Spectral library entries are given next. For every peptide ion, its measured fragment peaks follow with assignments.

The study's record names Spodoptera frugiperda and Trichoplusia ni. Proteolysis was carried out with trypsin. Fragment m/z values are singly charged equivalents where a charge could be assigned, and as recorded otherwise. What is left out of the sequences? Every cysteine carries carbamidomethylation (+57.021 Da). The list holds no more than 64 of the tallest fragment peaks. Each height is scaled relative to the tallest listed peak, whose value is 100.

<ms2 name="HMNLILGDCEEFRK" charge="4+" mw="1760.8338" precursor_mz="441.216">
<mz_array>120.081 129.102 130.086 132.101 133.043 133.061 144.227 147.113 147.390 147.398 169.134 171.114 175.120 182.076 183.110 185.165 185.466 193.109 197.129 199.179 200.139 228.134 269.106 303.214 323.189 327.205 328.115 328.206 365.139 383.150 424.255 434.703 450.283 466.283 468.236 473.311 492.218 496.234 537.340 578.275 579.327 586.393 609.321 685.456 708.366 752.377 782.513 868.394 912.349 983.434 1004.335 1023.433 1040.447 1153.522 1558.919</mz_array>
<intensity_array>10.2 3.6 3.2 2.0 2.8 2.0 1.6 3.8 2.6 10.1 12.0 2.4 2.6 1.8 1.7 3.5 1.9 2.8 8.4 2.2 2.1 10.1 17.0 2.4 2.4 9.5 2.9 17.6 18.9 26.3 2.9 14.8 8.0 2.3 14.8 3.4 8.1 64.1 3.7 3.9 10.0 16.0 4.3 16.8 13.5 4.7 100.0 8.8 3.1 3.7 2.4 2.8 81.7 32.0 2.7</intensity_array>
<ion>"imm(F)" "y(1)-H2O" "y(1)-NH3" "" "imm(C(cam))" "" "" "y(1)" "" "" "" "internal-LG" "" "" "" "" "" "" "" "" "internal-NL-CO" "internal-NL" "b(2)" "y(2)" "" "" "" "" "b(3)-H2O" "b(3)" "" "y(6) 2+" "y(3)" "" "a(4)" "" "y(7) 2+" "b(4)" "" "" "y(4)" "" "b(5)" "" "y(5)" "" "" "y(6)" "" "y(7)" "" "y(8)-NH3" "y(8)" "y(9)" ""</ion>
</ms2>
Certainty: 0.99

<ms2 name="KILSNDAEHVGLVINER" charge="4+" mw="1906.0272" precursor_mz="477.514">
<mz_array>120.081 129.102 136.076 147.391 175.119 183.149 185.165 197.165 207.112 211.144 213.160 223.109 235.109 242.186 244.092 266.150 287.138 304.163 330.166 401.180 418.204 429.172 430.246 435.270 461.253 468.236 468.749 490.762 526.265 527.264 531.289 540.298 545.781 570.316 616.848 630.361 630.835 631.352 642.321 656.311 674.883 688.883 704.362 719.416 725.349 742.334 743.345 800.468 810.337 838.417 839.392 855.422 856.425 871.451 899.527 923.423 1008.515 1036.511 1107.578 1147.577 1159.461 1164.604 1249.690 1277.686</mz_array>
<intensity_array>3.2 13.1 2.0 1.7 13.3 31.1 15.3 2.5 5.5 10.6 7.0 3.0 1.7 2.1 1.6 1.6 1.7 6.6 1.7 8.4 66.4 4.6 9.8 9.7 8.3 3.0 2.5 3.7 6.4 6.7 45.6 2.5 2.1 1.5 2.6 2.7 5.0 1.9 9.6 7.1 5.4 4.9 2.6 2.7 2.6 19.8 100.0 4.5 1.9 2.5 1.9 2.0 50.0 10.9 2.1 8.5 32.5 7.8 13.6 11.4 1.6 76.0 23.8 43.7</intensity_array>
<ion>"" "" "" "" "y(1)" "" "internal-LV-CO" "" "" "" "internal-LV" "" "" "b(2)" "internal-NE" "y(4) 2+" "y(2)-NH3" "y(2)" "" "y(3)-NH3" "y(3)" "" "" "" "" "" "" "" "" "" "y(4)" "" "b(10)-NH3 2+" "" "" "y(5)" "b(12)-NH3 2+" "" "" "" "" "b(13) 2+" "" "" "" "" "" "y(7)" "" "" "" "" "" "b(8)" "y(8)" "" "b(9)" "" "b(10)" "b(11)-NH3" "" "b(11)" "a(12)" "b(12)"</ion>
</ms2>
Certainty: 0.99

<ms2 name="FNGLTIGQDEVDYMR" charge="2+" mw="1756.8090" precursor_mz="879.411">
<mz_array>120.081 172.071 175.119 178.235 187.144 215.138 217.099 234.124 245.093 254.149 262.119 272.161 285.155 289.133 299.173 301.131 302.113 306.160 319.140 351.166 368.194 369.185 386.212 387.203 402.177 404.230 432.226 464.252 469.225 488.250 497.251 498.236 515.260 516.247 533.270 583.323 584.249 600.353 611.322 683.319 794.343 812.361 927.390 1037.443 1038.422 1055.443 1077.424 1094.468 1095.438 1112.468 1208.535 1225.552 1282.574 1308.603 1309.582 1326.600 1439.677 1496.704 1621.712 1622.742 1756.844</mz_array>
<intensity_array>9.2 2.3 5.0 1.3 3.4 1.4 2.7 1.7 2.4 3.0 12.0 3.1 3.2 1.4 1.5 2.4 2.2 3.0 26.8 4.0 4.2 2.5 3.7 9.8 1.5 3.4 1.4 1.2 23.0 2.2 1.0 4.9 4.8 3.2 1.7 2.0 5.8 1.3 2.1 6.0 1.5 15.3 13.5 1.5 3.5 10.9 1.2 1.1 4.3 100.0 1.1 40.7 1.6 1.7 2.1 58.8 4.2 12.4 1.8 1.0 1.0</intensity_array>
<ion>"imm(F)" "internal-NG" "y(1)" "" "internal-LT-CO" "internal-LT" "" "a(2)" "b(2)-NH3" "internal-GLT-H2O" "b(2)" "internal-GLT" "internal-NGL" "y(2)-NH3" "internal-IGQ" "b(3)-H2O" "b(3)-NH3" "y(2)" "b(3)" "" "" "" "" "" "" "a(4)" "b(4)" "" "y(3)" "" "" "" "b(5)-H2O" "b(5)-NH3" "b(5)" "" "y(4)" "" "" "y(5)" "y(6)-H2O" "y(6)" "y(7)" "y(8)-H2O" "y(8)-NH3" "y(8)" "" "" "y(9)-NH3" "y(9)" "y(10)-NH3" "y(10)" "" "" "y(11)-NH3" "y(11)" "y(12)" "y(13)" "" "" ""</ion>
</ms2>
Certainty: 0.99

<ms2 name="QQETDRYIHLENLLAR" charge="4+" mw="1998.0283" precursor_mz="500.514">
<mz_array>120.081 129.066 136.076 141.103 165.055 175.119 182.081 183.113 228.134 229.120 233.093 240.099 245.092 246.131 246.156 290.114 292.131 331.672 344.162 359.241 369.179 375.852 385.188 387.191 402.215 426.201 444.228 450.238 456.898 458.216 465.898 472.325 514.767 534.319 555.266 563.777 569.257 573.275 575.640 586.369 590.296 591.295 618.656 659.355 661.341 662.358 672.354 698.386 700.363 715.408 800.422 814.538 817.471 828.498 886.441 999.527 1016.485 1017.475 1153.535 1493.673 1510.703 1613.876 1742.920 1981.029</mz_array>
<intensity_array>7.0 8.8 27.2 5.3 6.5 20.4 27.7 8.8 9.8 6.6 10.2 20.9 5.9 5.6 47.6 36.7 16.0 5.2 29.2 61.0 15.8 6.6 8.7 7.6 7.5 25.4 6.7 5.3 6.7 6.2 8.6 20.1 5.9 5.8 7.7 7.9 5.8 14.8 6.7 70.5 7.0 21.1 21.1 6.2 5.7 6.1 8.2 5.8 15.2 60.0 6.0 5.7 5.9 29.8 5.6 100.0 17.8 28.2 84.1 27.9 39.5 14.4 54.0 57.4</intensity_array>
<ion>"" "" "imm(Y)" "" "" "y(1)" "" "" "internal-NL" "" "" "b(2)-NH3" "" "" "y(2)" "" "" "" "" "y(3)" "" "" "" "" "" "" "" "" "" "" "" "y(4)" "" "" "" "" "" "" "" "y(5)" "" "" "" "" "" "" "" "y(6)-NH3" "" "y(6)" "" "" "" "y(7)" "" "" "b(8)-H2O" "b(8)-NH3" "b(9)-H2O" "" "b(12)-NH3" "y(13)" "y(14)" ""</ion>
</ms2>
Certainty: 0.99

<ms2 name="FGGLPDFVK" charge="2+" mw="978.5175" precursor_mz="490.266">
<mz_array>120.081 129.103 130.086 143.118 143.266 147.113 167.055 169.946 177.102 186.124 204.135 205.097 213.087 221.129 230.113 246.182 259.145 262.119 287.139 347.209 359.713 360.157 393.253 401.986 418.997 419.996 431.231 459.224 508.281 530.280 587.289 605.330 658.355 686.354 775.440 832.456 839.980</mz_array>
<intensity_array>100.0 16.0 8.1 3.0 1.5 22.7 1.9 1.7 15.7 1.8 3.8 24.5 12.3 2.4 2.4 3.9 11.1 44.2 3.0 13.4 2.2 32.0 10.4 9.2 6.6 44.4 7.7 7.6 2.8 2.2 2.6 85.5 3.2 2.4 30.1 81.0 2.3</intensity_array>
<ion>"imm(F)" "y(1)-H2O" "y(1)-NH3" "" "" "y(1)" "" "" "a(2)" "" "" "b(2)" "internal-PD" "" "" "y(2)" "" "b(3)" "" "" "y(6) 2+" "internal-PDF" "y(3)" "" "" "" "" "internal-PDFV" "y(4)" "" "b(6)" "y(5)" "" "" "y(7)" "y(8)" ""</ion>
</ms2>
Certainty: 0.99